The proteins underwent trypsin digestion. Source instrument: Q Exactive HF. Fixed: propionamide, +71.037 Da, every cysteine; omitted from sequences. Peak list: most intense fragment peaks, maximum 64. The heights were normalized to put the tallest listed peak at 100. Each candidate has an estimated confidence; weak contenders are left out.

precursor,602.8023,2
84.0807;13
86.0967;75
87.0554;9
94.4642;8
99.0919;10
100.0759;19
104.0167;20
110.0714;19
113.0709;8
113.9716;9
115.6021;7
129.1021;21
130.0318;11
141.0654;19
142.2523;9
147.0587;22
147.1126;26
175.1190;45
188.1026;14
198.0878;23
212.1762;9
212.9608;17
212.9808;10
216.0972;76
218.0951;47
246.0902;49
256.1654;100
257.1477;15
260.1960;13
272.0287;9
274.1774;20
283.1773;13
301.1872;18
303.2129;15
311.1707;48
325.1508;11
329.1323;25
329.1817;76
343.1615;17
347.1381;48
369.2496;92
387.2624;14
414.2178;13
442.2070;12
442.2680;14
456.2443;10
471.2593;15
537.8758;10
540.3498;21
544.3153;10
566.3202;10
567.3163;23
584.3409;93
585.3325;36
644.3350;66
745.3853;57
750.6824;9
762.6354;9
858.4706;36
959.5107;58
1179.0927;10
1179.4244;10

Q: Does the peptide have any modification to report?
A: None to report.

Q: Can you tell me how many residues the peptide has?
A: 10 residues long.

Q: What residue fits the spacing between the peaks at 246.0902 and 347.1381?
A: Here the gap is 101.0479, a match for threonine (T) with its residue mass of 101.0477.

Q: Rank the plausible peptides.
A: CATITPDEKR [very strong, 99%]

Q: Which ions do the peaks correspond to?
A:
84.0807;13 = immonium K-17
86.0967;75 = immonium L/I
87.0554;9 = n/a
94.4642;8 = n/a
99.0919;10 = n/a
100.0759;19 = n/a
104.0167;20 = n/a
110.0714;19 = n/a
113.0709;8 = n/a
113.9716;9 = n/a
115.6021;7 = n/a
129.1021;21 = n/a
130.0318;11 = n/a
141.0654;19 = n/a
142.2523;9 = n/a
147.0587;22 = a1
147.1126;26 = n/a
175.1190;45 = y1
188.1026;14 = n/a
198.0878;23 = n/a
212.1762;9 = n/a
212.9608;17 = n/a
212.9808;10 = n/a
216.0972;76 = n/a
218.0951;47 = a2
246.0902;49 = b2
256.1654;100 = n/a
257.1477;15 = n/a
260.1960;13 = n/a
272.0287;9 = n/a
274.1774;20 = n/a
283.1773;13 = n/a
301.1872;18 = n/a
303.2129;15 = y2
311.1707;48 = n/a
325.1508;11 = n/a
329.1323;25 = b3-18
329.1817;76 = n/a
343.1615;17 = n/a
347.1381;48 = b3
369.2496;92 = n/a
387.2624;14 = n/a
414.2178;13 = n/a
442.2070;12 = b4-18
442.2680;14 = n/a
456.2443;10 = n/a
471.2593;15 = y8-18^2
537.8758;10 = n/a
540.3498;21 = n/a
544.3153;10 = n/a
566.3202;10 = n/a
567.3163;23 = n/a
584.3409;93 = n/a
585.3325;36 = n/a
644.3350;66 = y5
745.3853;57 = y6
750.6824;9 = n/a
762.6354;9 = n/a
858.4706;36 = y7
959.5107;58 = y8
1179.0927;10 = n/a
1179.4244;10 = n/a

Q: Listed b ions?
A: b2 and b3.

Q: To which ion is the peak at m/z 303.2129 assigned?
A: m/z 303.2129: y2, the last 2 residues (KR), charge 1+.

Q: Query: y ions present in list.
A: y1, y2, y5, y6, y7 and y8.

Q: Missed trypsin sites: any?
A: 1 missed, following K9.